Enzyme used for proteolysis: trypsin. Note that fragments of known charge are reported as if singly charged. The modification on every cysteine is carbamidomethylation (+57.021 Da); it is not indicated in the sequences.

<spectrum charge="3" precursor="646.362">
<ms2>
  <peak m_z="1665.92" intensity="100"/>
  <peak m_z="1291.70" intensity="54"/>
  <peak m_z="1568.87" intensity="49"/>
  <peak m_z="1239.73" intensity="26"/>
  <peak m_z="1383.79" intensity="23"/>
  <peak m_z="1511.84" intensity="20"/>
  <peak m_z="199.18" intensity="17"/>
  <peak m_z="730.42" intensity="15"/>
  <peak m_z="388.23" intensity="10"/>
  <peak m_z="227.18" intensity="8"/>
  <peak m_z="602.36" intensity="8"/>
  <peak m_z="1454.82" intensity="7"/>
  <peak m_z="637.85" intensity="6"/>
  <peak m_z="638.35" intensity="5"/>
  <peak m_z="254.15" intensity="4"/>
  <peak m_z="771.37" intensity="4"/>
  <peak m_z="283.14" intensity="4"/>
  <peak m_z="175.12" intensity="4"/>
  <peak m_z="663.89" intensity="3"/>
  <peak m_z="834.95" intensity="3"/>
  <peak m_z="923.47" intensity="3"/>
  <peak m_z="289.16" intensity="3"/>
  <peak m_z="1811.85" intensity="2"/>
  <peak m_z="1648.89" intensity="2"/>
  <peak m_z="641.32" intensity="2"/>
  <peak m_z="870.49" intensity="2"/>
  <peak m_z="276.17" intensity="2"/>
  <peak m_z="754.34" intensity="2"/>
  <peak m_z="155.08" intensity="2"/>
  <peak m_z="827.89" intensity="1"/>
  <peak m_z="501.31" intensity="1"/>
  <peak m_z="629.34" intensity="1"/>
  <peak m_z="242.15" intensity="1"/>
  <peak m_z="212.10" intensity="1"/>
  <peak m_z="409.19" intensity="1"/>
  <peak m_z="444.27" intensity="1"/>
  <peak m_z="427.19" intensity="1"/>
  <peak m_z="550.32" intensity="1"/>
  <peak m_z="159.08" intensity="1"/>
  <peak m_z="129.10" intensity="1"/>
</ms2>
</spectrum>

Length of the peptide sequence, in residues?
The peptide is 21 residues long.

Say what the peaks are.
175.12 -> y1; 444.27 -> y8++; 1239.73 -> y12; 663.89 -> y13++; 1383.79 -> y14; 1454.82 -> y15; 1511.84 -> y16; 159.08 -> b2; 1568.87 -> b18; 1665.92 -> b19; 870.49 -> y8-NH3; 254.15 -> b3-H2O; 1648.89 -> b19-NH3; 155.08 -> int PG; 212.10 -> int PGG; 283.14 -> int PGGA; 427.19 -> int PGGAGS

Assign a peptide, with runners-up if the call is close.
ASLPGGAGSPALAPPRPAPPR
Est. probability: 0.99